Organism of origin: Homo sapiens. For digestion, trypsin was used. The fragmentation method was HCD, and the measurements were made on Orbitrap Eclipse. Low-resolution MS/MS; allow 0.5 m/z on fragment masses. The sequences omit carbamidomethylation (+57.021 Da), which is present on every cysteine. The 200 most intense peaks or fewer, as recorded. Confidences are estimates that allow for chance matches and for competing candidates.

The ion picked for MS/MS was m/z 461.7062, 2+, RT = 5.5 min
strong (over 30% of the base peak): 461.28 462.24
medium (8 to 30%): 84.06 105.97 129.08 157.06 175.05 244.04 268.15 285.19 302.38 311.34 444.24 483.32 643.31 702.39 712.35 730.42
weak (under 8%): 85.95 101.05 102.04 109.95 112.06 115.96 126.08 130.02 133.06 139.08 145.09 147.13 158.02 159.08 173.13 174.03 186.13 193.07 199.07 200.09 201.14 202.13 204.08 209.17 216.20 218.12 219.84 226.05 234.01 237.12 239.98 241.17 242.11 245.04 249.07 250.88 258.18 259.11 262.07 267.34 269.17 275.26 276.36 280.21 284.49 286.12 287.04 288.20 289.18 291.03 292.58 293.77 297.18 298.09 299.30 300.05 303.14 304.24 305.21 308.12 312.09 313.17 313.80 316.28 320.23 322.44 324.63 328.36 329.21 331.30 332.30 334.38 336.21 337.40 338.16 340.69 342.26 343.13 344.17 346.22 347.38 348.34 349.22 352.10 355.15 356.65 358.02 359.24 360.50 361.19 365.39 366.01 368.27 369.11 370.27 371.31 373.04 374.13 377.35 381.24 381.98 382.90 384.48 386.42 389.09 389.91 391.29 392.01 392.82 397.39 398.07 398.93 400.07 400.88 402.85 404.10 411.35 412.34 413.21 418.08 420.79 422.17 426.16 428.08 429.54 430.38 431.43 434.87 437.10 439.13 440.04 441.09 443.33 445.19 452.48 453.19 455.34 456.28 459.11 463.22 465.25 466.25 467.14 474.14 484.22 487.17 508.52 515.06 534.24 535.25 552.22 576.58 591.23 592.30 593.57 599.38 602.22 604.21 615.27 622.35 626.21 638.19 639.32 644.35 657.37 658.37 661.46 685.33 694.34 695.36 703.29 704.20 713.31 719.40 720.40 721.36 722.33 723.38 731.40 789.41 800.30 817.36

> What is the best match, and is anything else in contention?
1) QRPTCSSS | probable, 95%

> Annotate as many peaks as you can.
105.97 [y1+] | 193.07 [y2+] | 280.21 [y3+] | 638.19 [y6+] | 285.19 [b2+] | 483.32 [b4+] | 643.31 [b5+] | 730.42 [b6+] | 817.36 [b7+] | 268.15 [b2-NH3+] | 465.25 [b4-H2O+] | 712.35 [b6-H2O+] | 101.05 [a1+] | 452.48 [precursor-H2O++] | 484.22 [b4+ iso1] | 639.32 [y6+ iso1] | 644.35 [b5+ iso1] | 731.40 [b6+ iso1]

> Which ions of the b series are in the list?
b2, b4, b5, b6 and b7.

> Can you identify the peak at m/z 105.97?
Peak m/z 105.97 -> y1+: the last residue (S), charge 1+.

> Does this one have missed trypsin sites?
Zero missed sites.